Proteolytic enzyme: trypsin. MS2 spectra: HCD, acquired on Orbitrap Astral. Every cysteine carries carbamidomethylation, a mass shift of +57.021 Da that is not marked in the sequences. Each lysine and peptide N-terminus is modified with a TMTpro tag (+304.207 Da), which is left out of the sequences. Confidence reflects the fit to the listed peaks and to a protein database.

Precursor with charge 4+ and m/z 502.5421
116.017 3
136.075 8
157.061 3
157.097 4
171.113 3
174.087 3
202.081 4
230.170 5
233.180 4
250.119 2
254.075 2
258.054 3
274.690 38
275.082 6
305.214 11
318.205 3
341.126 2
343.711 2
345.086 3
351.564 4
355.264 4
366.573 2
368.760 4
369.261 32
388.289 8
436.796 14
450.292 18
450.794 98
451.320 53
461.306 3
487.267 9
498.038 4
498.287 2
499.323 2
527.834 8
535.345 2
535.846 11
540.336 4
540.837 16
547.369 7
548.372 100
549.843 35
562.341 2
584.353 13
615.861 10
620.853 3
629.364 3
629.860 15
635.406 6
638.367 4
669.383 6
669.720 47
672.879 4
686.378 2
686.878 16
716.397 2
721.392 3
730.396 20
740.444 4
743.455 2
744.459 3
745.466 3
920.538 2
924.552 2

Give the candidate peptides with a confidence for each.
KYPTCNSPK
Probability correct: 99%

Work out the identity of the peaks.
136.075 = Imm-Y, 174.087 = internal NS-CO, 202.081 = internal NS, 274.690 = y2^2, 275.082 = internal CN, 305.214 = cleaved tag, 318.205 = y3^2, 369.261 = b1^2, 450.794 = b2^2, 451.320 = y1, 498.038 = parent-H2O^4, 498.287 = parent-NH3^4, 499.323 = b3^2, 540.837 = b4-H2O^2, 548.372 = y2, 549.843 = b4^2, 620.853 = b5-H2O^2, 629.860 = b5^2, 635.406 = y3, 669.720 = parent^3, 686.878 = b6^2, 721.392 = b7-H2O^2, 730.396 = b7^2